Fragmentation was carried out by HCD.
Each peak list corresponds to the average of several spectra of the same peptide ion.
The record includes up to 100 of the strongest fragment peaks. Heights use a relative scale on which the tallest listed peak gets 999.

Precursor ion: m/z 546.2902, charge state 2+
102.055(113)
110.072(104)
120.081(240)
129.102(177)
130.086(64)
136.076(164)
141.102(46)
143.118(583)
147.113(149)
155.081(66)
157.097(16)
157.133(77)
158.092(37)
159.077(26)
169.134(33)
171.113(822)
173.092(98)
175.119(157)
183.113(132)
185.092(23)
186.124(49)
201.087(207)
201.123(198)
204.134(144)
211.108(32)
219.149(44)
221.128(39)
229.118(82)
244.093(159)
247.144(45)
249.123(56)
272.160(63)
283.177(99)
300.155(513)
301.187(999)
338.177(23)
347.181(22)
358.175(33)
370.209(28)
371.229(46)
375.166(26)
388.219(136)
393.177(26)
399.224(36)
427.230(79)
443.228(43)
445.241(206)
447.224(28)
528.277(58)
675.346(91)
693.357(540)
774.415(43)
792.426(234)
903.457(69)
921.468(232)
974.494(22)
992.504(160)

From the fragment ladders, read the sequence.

In neutral form, the 2+ precursor at m/z 546.2902 has a mass of 1090.566 Da.

y ions, from the C-terminus, starting at water plus a proton (19.018):
y1 147.113: +128.095 = K
y2 204.134: +57.021 = G
y3 301.187: +97.053 = P
y4 388.219: +87.032 = S
y5 445.241: +57.022 = G
y7 693.357: +248.116 = a gap that fits F + T (order open)
y8 792.426: +99.069 = V
y9 921.468: +129.042 = E
y10 992.504: +71.036 = A
Step from the last y ion to MH+: 99.07 = V

Series: b; read from: N-terminus; start: a proton (1.007):
b2 171.113: +170.106 = a gap that fits A + V, or G + L/I (order open)
b3 300.155: +129.042 = E
b4 399.224: +99.069 = V

Result: VAEV<gap 248.116>GSPGK, incomplete where a mass is shown.

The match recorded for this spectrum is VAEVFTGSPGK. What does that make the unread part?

FT weighs 248.116, for the gap of 248.116.
The peptide's calculated mass is 1090.566 Da.

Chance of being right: 0.99
Identified fragments: 102.055 (E immonium), 120.081 (F immonium), 129.102 (y_1-H2O), 130.086 (y_1-NH3), 143.118 (a_2), 147.113 (y_1), 155.081 (internal PG), 157.097 (internal SP-CO), 159.077 (internal TG), 171.113 (b_2), 173.092 (internal AE-CO), 185.092 (internal SP), 186.124 (y_2-H2O), 201.087 (internal AE), 201.123 (internal EV-CO), 204.134 (y_2), 211.108 (internal EV-H2O), 219.149 (internal VF-CO), 221.128 (internal FT-CO), 229.118 (internal EV), 247.144 (internal VF), 249.123 (internal FT), 272.160 (a_3), 283.177 (y_3-H2O), 300.155 (b_3), 301.187 (y_3), 338.177 (y_7-H2O 2+), 347.181 (y_7 2+), 370.209 (y_4-H2O), 371.229 (a_4), 388.219 (y_4), 393.177 (internal FTGS), 399.224 (b_4), 427.230 (y_5-H2O), 445.241 (y_5), 447.224 (internal AEVF), 528.277 (b_5-H2O), 675.346 (y_7-H2O), 693.357 (y_7), 774.415 (y_8-H2O), 792.426 (y_8), 903.457 (y_9-H2O), 921.468 (y_9), 974.494 (y_10-H2O), 992.504 (y_10)